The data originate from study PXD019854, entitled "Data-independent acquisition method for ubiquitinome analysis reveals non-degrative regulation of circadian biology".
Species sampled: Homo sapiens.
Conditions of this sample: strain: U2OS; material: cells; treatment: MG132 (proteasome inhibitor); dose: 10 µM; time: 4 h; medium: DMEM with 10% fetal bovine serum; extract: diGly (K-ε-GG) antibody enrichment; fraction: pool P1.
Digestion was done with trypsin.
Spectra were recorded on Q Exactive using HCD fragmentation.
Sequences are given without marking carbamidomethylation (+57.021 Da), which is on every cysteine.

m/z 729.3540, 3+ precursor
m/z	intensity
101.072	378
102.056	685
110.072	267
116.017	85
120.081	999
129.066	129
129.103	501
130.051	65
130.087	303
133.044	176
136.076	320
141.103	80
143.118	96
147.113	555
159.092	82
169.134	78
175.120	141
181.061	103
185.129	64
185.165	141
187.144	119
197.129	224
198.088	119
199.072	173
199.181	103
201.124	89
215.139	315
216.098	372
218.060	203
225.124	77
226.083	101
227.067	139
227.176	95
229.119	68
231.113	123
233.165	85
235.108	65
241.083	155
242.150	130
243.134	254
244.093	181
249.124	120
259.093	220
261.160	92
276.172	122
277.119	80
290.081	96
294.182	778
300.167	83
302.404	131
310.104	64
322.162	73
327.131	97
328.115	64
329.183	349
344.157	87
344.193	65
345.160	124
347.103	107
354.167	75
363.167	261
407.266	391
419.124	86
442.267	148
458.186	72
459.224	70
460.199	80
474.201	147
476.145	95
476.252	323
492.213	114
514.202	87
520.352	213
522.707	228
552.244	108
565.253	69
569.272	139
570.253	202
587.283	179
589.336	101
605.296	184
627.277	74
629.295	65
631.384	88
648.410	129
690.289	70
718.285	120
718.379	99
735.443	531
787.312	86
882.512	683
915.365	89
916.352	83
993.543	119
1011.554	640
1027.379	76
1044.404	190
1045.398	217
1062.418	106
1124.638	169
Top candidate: QDTK[GG]GCEEIEFSQLIFK
Match probability: 99%
Mods: a diglycine remnant of ubiquitin on K4
Chemical formula: C95H148N24O33S
Share of listed intensity explained: 77%
Organism: Homo sapiens
Precursor neutral mass: 2185.040 Da
Order taken from the database: Q1-D2, T3-K4, G5-E8
Annotation: 120.08 immonium F | 294.18 y2 | 102.06 immonium E | 882.51 y7 | 1011.55 y8 | 147.11 y1 | 735.44 y6 | 129.10 y1-H2O | 407.27 y3 | 101.07 a1 | 216.10 a2 | 329.18 SQL internal | 476.25 FSQL internal | 215.14 EI-CO internal | 130.09 y1-NH3 | 363.17 FSQ internal | 243.13 EI internal | 522.71 b8-H2O^2 | 259.09 EE internal | 1045.40 b8-NH3 | 520.35 y4 | 218.06 GC internal | 570.25 b4-NH3 | 1044.40 b8-H2O | 244.09 b2 | 587.28 b4 | 133.04 immonium C(cam) | 1124.64 y9 | 241.08 EE-H2O internal | 442.27 SQLI internal | 227.07 b2-NH3 | 569.27 b4-H2O | 242.15 QL internal | 648.41 y5 | 276.17 y2-H2O | 249.12 EF-CO internal | 993.54 y8-H2O | 492.21 EFSQ internal | 347.10 GCE internal | 1062.42 b8 | 199.18 LI-CO internal | 226.08 b2-H2O | 327.13 b3-H2O | 290.08 CE internal | 476.15 GCEE internal | 227.18 LI internal | 261.16 IF internal | 915.37 b7-H2O | 631.38 y5-NH3 | 787.31 b6-NH3 | 419.12 CEE internal | 233.17 IF-CO internal | 300.17 K[GG]G internal | 916.35 b7-NH3 | 277.12 EF internal | 460.20 K[GG]GC internal | 225.12 EI-H2O internal | 627.28 b5-NH3 | 458.19 b7-H2O^2 | 459.22 DTK[GG] internal | 344.19 TK[GG] internal | 235.11 FS internal | 328.12 b3-NH3